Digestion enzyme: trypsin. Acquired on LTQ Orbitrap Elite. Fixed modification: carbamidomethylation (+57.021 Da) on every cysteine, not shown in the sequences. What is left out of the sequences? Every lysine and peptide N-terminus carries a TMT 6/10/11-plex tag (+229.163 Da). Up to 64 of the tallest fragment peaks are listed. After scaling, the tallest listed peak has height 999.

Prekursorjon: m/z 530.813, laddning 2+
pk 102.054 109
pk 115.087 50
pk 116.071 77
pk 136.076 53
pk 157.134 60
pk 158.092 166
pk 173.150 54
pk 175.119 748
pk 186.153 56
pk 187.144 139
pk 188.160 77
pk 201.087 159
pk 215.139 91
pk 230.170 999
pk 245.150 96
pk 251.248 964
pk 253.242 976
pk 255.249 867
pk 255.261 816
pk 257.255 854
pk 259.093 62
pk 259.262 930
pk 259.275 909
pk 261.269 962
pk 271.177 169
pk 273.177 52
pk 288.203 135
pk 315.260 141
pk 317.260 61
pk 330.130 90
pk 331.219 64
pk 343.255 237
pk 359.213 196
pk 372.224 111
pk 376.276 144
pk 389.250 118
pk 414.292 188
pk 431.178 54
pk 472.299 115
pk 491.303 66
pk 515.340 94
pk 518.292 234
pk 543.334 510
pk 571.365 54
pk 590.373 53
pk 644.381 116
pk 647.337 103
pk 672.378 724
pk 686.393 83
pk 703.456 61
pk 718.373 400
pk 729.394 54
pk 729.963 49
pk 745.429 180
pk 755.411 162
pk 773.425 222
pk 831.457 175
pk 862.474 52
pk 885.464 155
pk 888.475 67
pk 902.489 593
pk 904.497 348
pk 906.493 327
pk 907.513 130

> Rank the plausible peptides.
LAEETLR [99%]

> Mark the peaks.
102.054  immonium E
158.092  y1-NH3
175.119  y1
230.170  whole tag
271.177  y2-NH3
288.203  y2
315.260  a1
330.130  internal-AEE
343.255  b1
372.224  y3-NH3
389.250  y3
414.292  b2
431.178  internal-AEET
515.340  a3
518.292  y4
543.334  b3
644.381  a4
647.337  y5
672.378  b4
718.373  y6
745.429  a5
755.411  b5-H2O
773.425  b5

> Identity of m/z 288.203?
At m/z 288.203 the ion is y2, which denotes the last 2 residues (LR), charge 1+.

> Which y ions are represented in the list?
y1, y2, y3, y4, y5 and y6.